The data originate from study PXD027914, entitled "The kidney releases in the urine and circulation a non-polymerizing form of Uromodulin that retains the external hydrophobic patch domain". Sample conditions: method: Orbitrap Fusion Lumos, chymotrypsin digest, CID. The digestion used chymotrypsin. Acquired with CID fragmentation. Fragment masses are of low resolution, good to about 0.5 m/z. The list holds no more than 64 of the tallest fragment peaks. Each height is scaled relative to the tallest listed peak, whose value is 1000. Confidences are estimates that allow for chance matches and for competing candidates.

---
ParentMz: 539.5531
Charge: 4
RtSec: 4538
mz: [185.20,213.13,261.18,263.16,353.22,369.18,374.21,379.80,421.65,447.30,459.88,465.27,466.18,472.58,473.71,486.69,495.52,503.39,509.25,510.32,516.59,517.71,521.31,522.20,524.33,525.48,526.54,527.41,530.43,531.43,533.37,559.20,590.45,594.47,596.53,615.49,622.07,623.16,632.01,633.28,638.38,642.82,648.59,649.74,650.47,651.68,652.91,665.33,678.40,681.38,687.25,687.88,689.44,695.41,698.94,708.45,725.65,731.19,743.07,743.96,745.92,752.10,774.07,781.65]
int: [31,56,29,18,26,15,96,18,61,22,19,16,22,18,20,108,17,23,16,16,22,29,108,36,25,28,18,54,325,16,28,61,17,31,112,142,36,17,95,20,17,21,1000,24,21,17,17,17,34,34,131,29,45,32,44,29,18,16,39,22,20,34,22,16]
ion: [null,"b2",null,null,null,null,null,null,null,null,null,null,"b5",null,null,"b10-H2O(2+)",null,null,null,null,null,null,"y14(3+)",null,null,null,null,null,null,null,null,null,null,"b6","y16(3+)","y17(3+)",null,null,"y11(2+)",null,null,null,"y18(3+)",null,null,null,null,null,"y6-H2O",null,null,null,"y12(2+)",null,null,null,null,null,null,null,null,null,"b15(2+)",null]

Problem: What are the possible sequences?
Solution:
1. LVVGPQALDPVVRDSVPKEH - high, 99%

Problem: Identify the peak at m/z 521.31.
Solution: Peak m/z 521.31 -> y14(3+): the last 14 residues (ALDPVVRDSVPKEH), charge 3+.

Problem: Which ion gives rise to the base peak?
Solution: Peak at m/z 648.59, assigned y18(3+): the last 18 residues (VGPQALDPVVRDSVPKEH), charge 3+.

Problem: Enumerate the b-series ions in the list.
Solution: b2, b5, b6 and b15.

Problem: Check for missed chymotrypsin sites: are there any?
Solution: Cleavage did not occur after L1 and L8; the total is 2.